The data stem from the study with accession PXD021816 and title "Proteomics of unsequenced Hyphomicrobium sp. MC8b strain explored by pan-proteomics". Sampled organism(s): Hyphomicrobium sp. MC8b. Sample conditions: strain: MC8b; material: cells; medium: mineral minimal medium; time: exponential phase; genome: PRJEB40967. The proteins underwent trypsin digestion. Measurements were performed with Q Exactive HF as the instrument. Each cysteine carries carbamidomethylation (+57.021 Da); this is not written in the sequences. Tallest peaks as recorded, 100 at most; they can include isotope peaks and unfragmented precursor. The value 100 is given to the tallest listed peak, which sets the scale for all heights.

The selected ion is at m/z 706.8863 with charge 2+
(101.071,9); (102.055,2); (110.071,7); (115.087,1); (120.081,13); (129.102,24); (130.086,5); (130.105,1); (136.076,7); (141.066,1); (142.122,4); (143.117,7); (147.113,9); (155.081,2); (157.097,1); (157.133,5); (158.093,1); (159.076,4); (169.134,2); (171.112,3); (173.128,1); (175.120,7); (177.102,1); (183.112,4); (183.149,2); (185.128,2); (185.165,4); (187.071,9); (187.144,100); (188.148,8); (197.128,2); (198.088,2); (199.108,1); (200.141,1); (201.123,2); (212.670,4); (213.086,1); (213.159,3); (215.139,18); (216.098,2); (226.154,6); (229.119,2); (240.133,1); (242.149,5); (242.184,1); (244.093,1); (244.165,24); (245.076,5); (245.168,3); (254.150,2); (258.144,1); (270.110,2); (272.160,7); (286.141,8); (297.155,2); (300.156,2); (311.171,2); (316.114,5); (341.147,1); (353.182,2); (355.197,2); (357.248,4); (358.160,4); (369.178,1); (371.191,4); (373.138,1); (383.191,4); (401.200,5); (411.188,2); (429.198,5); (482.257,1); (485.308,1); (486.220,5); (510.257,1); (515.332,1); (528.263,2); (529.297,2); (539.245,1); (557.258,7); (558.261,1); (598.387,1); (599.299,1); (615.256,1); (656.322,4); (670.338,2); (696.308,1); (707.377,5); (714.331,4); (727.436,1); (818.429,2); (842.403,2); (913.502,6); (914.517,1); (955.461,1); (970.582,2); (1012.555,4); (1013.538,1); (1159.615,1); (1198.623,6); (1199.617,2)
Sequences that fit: {"TIGEVADELQIPK": "99%"}
Mods: none; Molecular formula: C62H105N15O22; Theoretical neutral mass: 1411.7559 Da; Precursor error: +1.5 ppm; Matched intensity: 69%; Bond coverage: 10 of 12; Observed mass: 1411.758 Da
Peak identities: {"187.144": "a2", "244.165": "y2", "129.102": "y1-H2O", "215.139": "b2", "101.071": "imm Q", "187.071": "GE internal", "147.113": "y1", "286.141": "GEV internal", "188.148": "a2 M+1", "143.117": "IG-CO internal", "272.160": "b3", "913.502": "y8", "226.154": "y2-H2O", "1198.623": "y11", "401.200": "b4", "316.114": "ADE internal", "130.086": "y1-NH3", "429.198": "ADEL internal", "242.149": "LQ internal", "245.076": "DE internal", "486.220": "DELQ internal", "383.191": "b4-H2O", "358.160": "DEL internal", "371.191": "ELQ internal", "357.248": "y3", "1012.555": "y9", "159.076": "GE-CO internal", "171.112": "IG internal", "245.168": "y2 M+1", "102.055": "imm E", "300.156": "IGE internal", "254.150": "b3-H2O", "229.119": "EV internal", "201.123": "EV-CO internal", "197.128": "b2-H2O", "1199.617": "y11 M+1", "353.182": "ELQ-H2O internal", "130.105": "y1-H2O M+1", "727.436": "y6", "482.257": "b5-H2O", "598.387": "y5", "485.308": "y4"}